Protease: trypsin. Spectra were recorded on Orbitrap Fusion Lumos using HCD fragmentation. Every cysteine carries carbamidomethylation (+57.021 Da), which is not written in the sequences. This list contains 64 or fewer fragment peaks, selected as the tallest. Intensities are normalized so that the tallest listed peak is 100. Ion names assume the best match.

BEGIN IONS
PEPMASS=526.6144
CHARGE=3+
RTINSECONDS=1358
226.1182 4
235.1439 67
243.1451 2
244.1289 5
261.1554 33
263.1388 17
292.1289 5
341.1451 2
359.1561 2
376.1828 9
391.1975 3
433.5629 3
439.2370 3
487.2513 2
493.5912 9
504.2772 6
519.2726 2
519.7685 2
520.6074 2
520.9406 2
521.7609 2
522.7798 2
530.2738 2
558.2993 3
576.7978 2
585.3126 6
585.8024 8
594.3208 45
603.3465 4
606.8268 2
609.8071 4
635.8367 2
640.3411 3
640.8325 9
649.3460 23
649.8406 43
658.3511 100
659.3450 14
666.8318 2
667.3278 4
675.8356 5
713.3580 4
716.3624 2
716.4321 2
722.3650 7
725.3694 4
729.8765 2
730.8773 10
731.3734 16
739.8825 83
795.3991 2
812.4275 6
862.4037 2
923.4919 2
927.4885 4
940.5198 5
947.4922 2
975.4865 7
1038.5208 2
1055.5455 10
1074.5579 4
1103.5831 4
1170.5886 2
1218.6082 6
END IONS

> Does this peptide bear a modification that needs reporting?
Nope.

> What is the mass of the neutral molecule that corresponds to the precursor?
1576.821 Da, which is the difference m/z − 1.00728 multiplied by 3.

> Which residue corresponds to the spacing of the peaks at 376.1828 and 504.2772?
The interval measures 128.0944 and matches lysine (K), residue mass 128.0950.

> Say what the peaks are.
235.1439: a2; 243.1451: y2-18; 244.1289: y2-17; 261.1554: y2; 263.1388: b2; 292.1289: internal YQ; 359.1561: y3-17; 376.1828: y3; 391.1975: b3; 439.2370: y11^3+; 487.2513: y4-17; 493.5912: y12^3+; 504.2772: y4; 520.6074: p-18^3+; 520.9406: p-17^3+; 585.3126: y10-18^2+; 594.3208: y10^2+; 603.3465: y5; 649.3460: y11-18^2+; 649.8406: y11-17^2+; 658.3511: y11^2+; 659.3450: b11^2+; 716.3624: b12^2+; 716.4321: y6; 730.8773: y12-18^2+; 731.3734: y12-17^2+; 739.8825: y12^2+; 862.4037: b7; 947.4922: a8; 975.4865: b8; 1074.5579: b9

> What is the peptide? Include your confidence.
VYQGERELVKDNK
ID confidence: 0.99